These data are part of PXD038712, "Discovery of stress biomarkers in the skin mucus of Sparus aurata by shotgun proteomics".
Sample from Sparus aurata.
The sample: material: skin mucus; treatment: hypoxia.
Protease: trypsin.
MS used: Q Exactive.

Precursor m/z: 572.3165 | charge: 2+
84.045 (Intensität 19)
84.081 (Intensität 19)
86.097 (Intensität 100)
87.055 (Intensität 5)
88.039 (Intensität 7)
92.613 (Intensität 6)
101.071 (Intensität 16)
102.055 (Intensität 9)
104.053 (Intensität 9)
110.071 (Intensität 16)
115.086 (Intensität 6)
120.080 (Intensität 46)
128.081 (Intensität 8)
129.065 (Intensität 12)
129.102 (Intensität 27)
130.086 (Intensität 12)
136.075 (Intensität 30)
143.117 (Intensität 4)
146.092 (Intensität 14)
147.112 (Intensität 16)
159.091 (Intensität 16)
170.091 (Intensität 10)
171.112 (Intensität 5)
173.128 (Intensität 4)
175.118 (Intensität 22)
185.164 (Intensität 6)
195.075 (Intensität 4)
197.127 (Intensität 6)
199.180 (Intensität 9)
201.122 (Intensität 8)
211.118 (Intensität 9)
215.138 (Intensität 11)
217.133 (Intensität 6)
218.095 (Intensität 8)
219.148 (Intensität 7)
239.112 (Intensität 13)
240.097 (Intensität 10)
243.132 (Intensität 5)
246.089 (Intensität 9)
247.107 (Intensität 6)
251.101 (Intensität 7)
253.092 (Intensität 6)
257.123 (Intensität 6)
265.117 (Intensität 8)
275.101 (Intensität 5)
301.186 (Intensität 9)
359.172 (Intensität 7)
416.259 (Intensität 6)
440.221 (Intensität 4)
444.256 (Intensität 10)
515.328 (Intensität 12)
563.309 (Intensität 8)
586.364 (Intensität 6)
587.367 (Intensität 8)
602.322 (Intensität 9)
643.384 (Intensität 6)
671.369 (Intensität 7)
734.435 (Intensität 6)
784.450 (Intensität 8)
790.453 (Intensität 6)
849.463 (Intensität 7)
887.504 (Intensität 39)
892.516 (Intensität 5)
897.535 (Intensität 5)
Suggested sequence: QQPFQNLLR
Assignment confidence: almost certain, 99%
PTMs: none; Monoisotopic mass: 1142.6196 Da; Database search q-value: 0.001; Protein: Regulator of nonsense transcripts 2 (UPF2, A0A671Y960); Protein positions: 350-358; Precursor neutral mass: 1142.618 Da; Order not fixed by the main ion series: N6-L8
Peak identities: 175.118 [y1], 515.328 [y4], 643.384 [y5], 790.453 [y6], 887.504 [y7], 444.256 [y7^2+], 257.123 [b2], 239.112 [b2-18], 240.097 [b2-17], 101.071 [a1], 563.309 [prec-18^2+], 84.045 [imm. Q-17], 86.097 [imm. L/I], 87.055 [imm. N], 120.080 [imm. F]